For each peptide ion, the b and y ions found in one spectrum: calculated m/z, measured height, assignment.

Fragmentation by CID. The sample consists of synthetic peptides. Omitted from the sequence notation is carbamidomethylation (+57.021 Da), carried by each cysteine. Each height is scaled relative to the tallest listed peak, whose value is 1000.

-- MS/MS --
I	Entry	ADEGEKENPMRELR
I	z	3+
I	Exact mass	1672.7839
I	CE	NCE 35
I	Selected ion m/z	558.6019
(175.1190 33) y1
(187.0713 43) b2
(288.2030 500) y2
(316.1139 22) b3
(401.2236 43) y6²⁺
(458.2451 217) y7²⁺
(485.7093 33) b9²⁺
(502.1780 22) b5
(522.7664 130) y8²⁺
(551.2295 11) b10²⁺
(573.3467 11) y4
(586.8138 239) y9²⁺
(629.2800 11) b11²⁺
(630.2729 11) b6
(651.3351 98) y10²⁺
(679.8459 489) y11²⁺
(693.8013 1000) b12²⁺
(744.3672 163) y12²⁺
(750.3434 11) b13²⁺
(759.3156 65) b7
(801.4399 43) y6
(873.3585 11) b8

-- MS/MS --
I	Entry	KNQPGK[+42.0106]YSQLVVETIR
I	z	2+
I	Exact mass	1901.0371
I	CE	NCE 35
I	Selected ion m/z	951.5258
(371.2037 60) b3
(389.2507 70) y3
(518.2933 140) y4
(525.2780 10) b5
(617.3617 230) y5
(689.3904 10) y11²⁺
(695.3835 60) b6
(716.4301 150) y6
(717.9012 40) y12²⁺
(757.4041 30) b13²⁺
(766.4276 300) y13²⁺
(807.9279 10) b14²⁺
(829.5142 110) y7
(830.4568 50) y14²⁺
(858.4468 80) b7
(887.4783 110) y15²⁺
(957.5728 50) y8
(1044.6047 360) y9
(1073.5375 20) b9
(1186.6215 50) b10
(1207.6681 430) y10
(1285.6899 100) b11
(1377.7737 50) y11
(1384.7583 70) b12
(1434.7952 80) y12
(1513.8009 80) b13
(1531.8479 1000) y13
(1659.9065 60) y14
(1727.9326 30) b15
(1773.9493 40) y15

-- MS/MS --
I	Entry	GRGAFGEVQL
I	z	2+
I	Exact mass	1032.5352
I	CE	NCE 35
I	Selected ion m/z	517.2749
(260.1605 120) y2
(338.1641 10) b7²⁺
(342.1884 50) b4
(359.2289 70) y3
(387.6983 250) b8²⁺
(451.7276 1000) b9²⁺
(489.2568 60) b5
(545.2930 20) y5
(546.2783 20) b6
(675.3209 240) b7
(692.3614 30) y6
(774.3893 370) b8
(902.4479 70) b9

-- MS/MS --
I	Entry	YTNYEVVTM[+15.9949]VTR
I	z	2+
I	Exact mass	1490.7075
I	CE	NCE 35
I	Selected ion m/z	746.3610
(265.1183 60) b2
(276.1666 170) y2
(361.6969 60) y6²⁺
(375.2350 180) y3
(379.1612 130) b3
(522.2704 320) y4
(542.2245 210) b4
(614.3055 110) y10²⁺
(623.3181 1000) y5
(664.8294 40) y11²⁺
(671.2672 300) b5
(722.3865 1000) y6
(770.3356 280) b6
(821.4550 720) y7
(869.4039 280) b7
(950.4976 780) y8
(970.4517 80) b8
(1113.5609 240) y9
(1117.4871 140) b9
(1216.5554 190) b10
(1227.6038 190) y10
(1317.6031 140) b11

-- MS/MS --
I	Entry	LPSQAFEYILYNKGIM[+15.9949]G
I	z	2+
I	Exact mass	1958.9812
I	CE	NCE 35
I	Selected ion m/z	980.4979
(336.1588 10) y3
(393.1802 30) y4
(426.2347 50) b4
(497.2718 80) b5
(512.7784 30) y9²⁺
(521.2752 130) y5
(635.3181 370) y6
(644.3402 80) b6
(773.3828 190) b7
(784.4114 20) b13²⁺
(798.3815 790) y7
(812.9221 110) b14²⁺
(831.9135 10) y14²⁺
(869.4642 170) b15²⁺
(875.4294 20) y15²⁺
(911.4655 1000) y8
(923.9558 200) y16²⁺
(936.4462 390) b8
(942.9819 210) b16²⁺
(1024.5496 350) y9
(1049.5303 620) b9
(1162.6143 390) b10
(1187.6129 420) y10
(1316.6555 270) y11
(1325.6776 230) b11
(1439.7206 100) b12
(1463.7239 310) y12
(1534.7610 120) y13
(1567.8156 110) b13
(1624.8369 70) b14
(1662.8196 20) y14
(1737.9210 240) b15
(1749.8517 60) y15

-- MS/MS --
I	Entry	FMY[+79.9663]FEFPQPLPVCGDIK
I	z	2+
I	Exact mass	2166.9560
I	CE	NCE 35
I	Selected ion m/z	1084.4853
(375.2238 30) y3
(432.2453 50) y4
(522.1458 120) b3
(592.2759 60) y5
(612.3263 30) y11²⁺
(669.2142 90) b4
(750.3818 10) y13²⁺
(788.3971 580) y7
(798.2568 170) b5
(823.9160 20) y14²⁺
(945.3253 410) b6
(998.5339 390) y9
(1042.3781 30) b7
(1170.4366 190) b8
(1223.6453 1000) y11
(1370.7137 260) y12
(1380.5734 300) b10
(1499.7562 40) y13
(1576.6946 60) b12
(1646.8247 60) y14
(1889.8544 10) y15
(1908.7737 40) b15

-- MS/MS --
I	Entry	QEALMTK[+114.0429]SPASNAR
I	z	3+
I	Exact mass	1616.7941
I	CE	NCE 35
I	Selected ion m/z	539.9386
(175.1190 10) y1
(246.1561 20) y2
(258.1085 30) b2
(308.1641 630) y6²⁺
(329.1456 30) b3
(351.6801 210) y7²⁺
(360.1990 30) y3
(442.2296 40) b4
(447.2310 220) y4
(458.7315 20) b7²⁺
(472.7491 210) y8²⁺
(502.2475 70) b8²⁺
(518.2681 180) y5
(523.2729 600) y9²⁺
(573.2701 70) b5
(586.2924 10) b10²⁺
(588.7932 310) y10²⁺
(615.3209 1000) y6
(629.8085 20) b11²⁺
(645.3351 70) y11²⁺
(674.3178 70) b6
(680.8537 110) y12²⁺
(686.8299 30) b12²⁺
(702.3529 390) y7
(745.3750 20) y13²⁺
(916.4557 20) b7
(1003.4877 40) b8

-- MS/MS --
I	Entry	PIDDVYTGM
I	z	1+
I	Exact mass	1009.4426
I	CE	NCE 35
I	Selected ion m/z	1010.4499
(326.1711 303) b3
(441.1980 889) b4
(471.1908 81) y4
(540.2664 778) b5
(570.2592 51) y5
(685.2861 202) y6
(703.3297 1000) b6
(800.3131 51) y7
(804.3774 697) b7
(861.3989 485) b8
(913.3972 10) y8